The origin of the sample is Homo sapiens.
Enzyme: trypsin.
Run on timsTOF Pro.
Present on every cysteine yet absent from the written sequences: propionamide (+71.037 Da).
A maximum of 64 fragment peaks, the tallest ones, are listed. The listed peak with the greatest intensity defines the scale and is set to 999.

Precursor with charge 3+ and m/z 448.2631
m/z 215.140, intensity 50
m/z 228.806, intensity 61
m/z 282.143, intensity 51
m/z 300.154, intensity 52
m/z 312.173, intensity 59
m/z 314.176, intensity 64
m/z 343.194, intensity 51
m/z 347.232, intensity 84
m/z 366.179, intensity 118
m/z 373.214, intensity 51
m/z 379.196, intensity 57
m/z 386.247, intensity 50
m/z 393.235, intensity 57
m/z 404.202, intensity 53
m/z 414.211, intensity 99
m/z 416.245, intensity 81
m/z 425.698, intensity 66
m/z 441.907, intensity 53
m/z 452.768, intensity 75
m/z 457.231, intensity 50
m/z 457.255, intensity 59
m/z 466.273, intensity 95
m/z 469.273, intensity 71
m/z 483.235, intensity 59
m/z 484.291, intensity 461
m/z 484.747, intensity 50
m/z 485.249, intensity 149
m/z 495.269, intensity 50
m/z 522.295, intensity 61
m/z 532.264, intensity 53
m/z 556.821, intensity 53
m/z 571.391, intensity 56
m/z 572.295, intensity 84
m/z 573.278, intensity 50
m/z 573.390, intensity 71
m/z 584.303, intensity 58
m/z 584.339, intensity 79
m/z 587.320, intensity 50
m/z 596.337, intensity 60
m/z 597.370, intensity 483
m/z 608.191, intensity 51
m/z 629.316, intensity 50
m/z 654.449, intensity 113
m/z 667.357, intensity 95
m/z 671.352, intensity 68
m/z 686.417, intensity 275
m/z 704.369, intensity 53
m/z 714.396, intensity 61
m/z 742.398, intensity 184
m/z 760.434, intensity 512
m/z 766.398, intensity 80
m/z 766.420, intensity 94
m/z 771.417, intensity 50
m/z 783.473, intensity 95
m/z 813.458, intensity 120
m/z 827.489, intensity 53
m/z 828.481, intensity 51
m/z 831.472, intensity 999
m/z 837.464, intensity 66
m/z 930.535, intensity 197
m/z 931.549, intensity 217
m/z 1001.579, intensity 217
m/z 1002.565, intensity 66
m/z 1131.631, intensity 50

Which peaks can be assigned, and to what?
y3 +SLK 347.232; y4 +H 484.291; y5 +L 597.370; y6 +Y 760.434; y7 +A 831.472; y7^2 416.245; y8 +V 930.535; y9 +A 1001.579; y4-18 466.273; y7-18 813.458; y8-17^2 457.255; internal EAV-18 282.143; internal EAV 300.154; internal YLH 414.211; internal AYLH 485.249

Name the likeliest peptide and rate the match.
VLEAVAYLHSLK
P(correct): 99%

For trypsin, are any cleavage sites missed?
It has none.